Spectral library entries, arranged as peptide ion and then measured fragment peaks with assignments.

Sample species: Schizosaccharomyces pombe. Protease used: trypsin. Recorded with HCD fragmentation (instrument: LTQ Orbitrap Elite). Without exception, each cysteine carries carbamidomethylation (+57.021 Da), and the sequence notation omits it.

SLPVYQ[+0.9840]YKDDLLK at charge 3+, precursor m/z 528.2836
• 129.102/47 [y1-H2O]
• 130.086/22 [y1-NH3]
• 136.075/20 [Y immonium]
• 147.113/68 [y1]
• 169.133/148 [internal-PV-CO]
• 173.128/910 [a2]
• 197.128/108 [internal-PV]
• 201.123/209 [b2]
• 260.197/24 [y2]
• 293.112/20 [internal-YQ[+0.9840]]
• 360.191/24 [internal-PVY]
• 373.282/30 [y3]
• 447.750/57 [y7^2]
• 461.249/167
• 461.579/691 [y11^3]
• 488.305/19 [y4]
• 489.229/36
• 499.278/18
• 505.728/28
• 585.318/16 [y5-H2O]
• 593.310/42
• 593.804/157 [y9^2]
• 603.339/41 [y5]
• 626.400/19
• 643.338/101 [y10^2]
• 652.304/20
• 682.858/29 [y11-H2O^2]
• 683.350/15 [y11-NH3^2]
• 691.373/136
• 691.864/999 [y11^2]
• 731.429/32 [y6]
• 741.417/17
• 894.493/54 [y7]
• 1010.436/17
• 1023.529/38 [y8]
• 1123.519/22
• 1185.604/19
• 1186.597/134 [y9]
• 1236.595/30
• 1285.653/19
Estimated probability: 99%